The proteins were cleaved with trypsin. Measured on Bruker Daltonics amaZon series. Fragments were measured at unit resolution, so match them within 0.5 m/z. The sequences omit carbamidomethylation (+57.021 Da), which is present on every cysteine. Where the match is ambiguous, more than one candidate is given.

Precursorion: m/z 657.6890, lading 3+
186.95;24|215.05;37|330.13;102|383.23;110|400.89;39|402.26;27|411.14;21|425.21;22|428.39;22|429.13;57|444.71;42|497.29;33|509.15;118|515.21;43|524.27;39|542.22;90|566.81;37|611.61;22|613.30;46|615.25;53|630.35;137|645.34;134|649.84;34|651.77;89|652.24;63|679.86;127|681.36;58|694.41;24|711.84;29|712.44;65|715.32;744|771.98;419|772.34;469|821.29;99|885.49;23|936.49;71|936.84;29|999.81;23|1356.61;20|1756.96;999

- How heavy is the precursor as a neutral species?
  1970.045 Da, where the mass equals 3 times (m/z − 1.00728).

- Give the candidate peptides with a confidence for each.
  - VDDVIAVEIEDKPGCLAK (very strong, 99%)

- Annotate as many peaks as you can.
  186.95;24 [a2]|215.05;37 [b2]|330.13;102 [b3]|383.23;110 [unassigned]|400.89;39 [unassigned]|402.26;27 [unassigned]|411.14;21 [b4-H2O]|425.21;22 [unassigned]|428.39;22 [unassigned]|429.13;57 [b4]|444.71;42 [y8²⁺]|497.29;33 [unassigned]|509.15;118 [y9²⁺]|515.21;43 [y14³⁺]|524.27;39 [b5-H2O]|542.22;90 [b5 or b10²⁺]|566.81;37 [unassigned]|611.61;22 [unassigned]|613.30;46 [b6]|615.25;53 [unassigned]|630.35;137 [y11²⁺]|645.34;134 [y6]|649.84;34 [unassigned]|651.77;89 [precursor-H2O³⁺]|652.24;63 [unassigned]|679.86;127 [y12²⁺]|681.36;58 [unassigned]|694.41;24 [b7-H2O]|711.84;29 [unassigned]|712.44;65 [unassigned]|715.32;744 [y13²⁺]|771.98;419 [unassigned]|772.34;469 [y14²⁺]|821.29;99 [y15²⁺ or b15²⁺]|885.49;23 [unassigned]|936.49;71 [unassigned]|936.84;29 [unassigned]|999.81;23 [unassigned]|1356.61;20 [unassigned]|1756.96;999 [y16]

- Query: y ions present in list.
  y6, y8, y9, y11, y12, y13, y14 and y16.

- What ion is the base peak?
  m/z: 1756.96 | Ion: y16 | Description: the last 16 residues (DVIAVEIEDKPGCLAK), charge 1+